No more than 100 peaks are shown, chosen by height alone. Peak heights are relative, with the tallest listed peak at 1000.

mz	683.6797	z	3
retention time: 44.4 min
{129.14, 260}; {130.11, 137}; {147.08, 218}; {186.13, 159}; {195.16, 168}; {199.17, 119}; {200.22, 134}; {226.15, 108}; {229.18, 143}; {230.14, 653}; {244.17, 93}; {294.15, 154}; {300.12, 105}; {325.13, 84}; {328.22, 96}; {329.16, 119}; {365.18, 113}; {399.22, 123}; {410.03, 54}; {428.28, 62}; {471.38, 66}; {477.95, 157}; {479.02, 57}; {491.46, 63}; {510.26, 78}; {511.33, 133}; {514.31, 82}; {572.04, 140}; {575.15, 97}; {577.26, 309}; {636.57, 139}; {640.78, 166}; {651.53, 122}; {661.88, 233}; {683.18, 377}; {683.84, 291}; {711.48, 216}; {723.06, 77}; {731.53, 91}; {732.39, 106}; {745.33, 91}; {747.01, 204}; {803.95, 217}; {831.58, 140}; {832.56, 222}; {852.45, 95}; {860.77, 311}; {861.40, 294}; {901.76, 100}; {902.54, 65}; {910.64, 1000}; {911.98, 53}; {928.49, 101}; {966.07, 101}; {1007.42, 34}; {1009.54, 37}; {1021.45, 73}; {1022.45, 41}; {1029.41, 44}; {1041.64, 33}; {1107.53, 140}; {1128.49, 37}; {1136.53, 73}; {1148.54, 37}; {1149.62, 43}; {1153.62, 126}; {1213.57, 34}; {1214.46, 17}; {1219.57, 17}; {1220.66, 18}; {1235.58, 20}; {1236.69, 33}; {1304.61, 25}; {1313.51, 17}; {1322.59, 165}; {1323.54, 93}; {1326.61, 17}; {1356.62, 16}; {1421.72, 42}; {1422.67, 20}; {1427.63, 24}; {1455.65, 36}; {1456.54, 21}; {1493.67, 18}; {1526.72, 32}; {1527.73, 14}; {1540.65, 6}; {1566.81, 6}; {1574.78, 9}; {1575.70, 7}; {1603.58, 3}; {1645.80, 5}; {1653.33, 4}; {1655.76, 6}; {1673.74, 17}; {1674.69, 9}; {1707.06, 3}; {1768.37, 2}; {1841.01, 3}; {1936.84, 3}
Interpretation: unassigned
Neutral mass: 2048.017 Da

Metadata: Peptides were produced with trypsin as the protease. The spectra come from Orbitrap Fusion, and fragmentation was by HCD. Expect fragment mass errors of up to 0.5 m/z.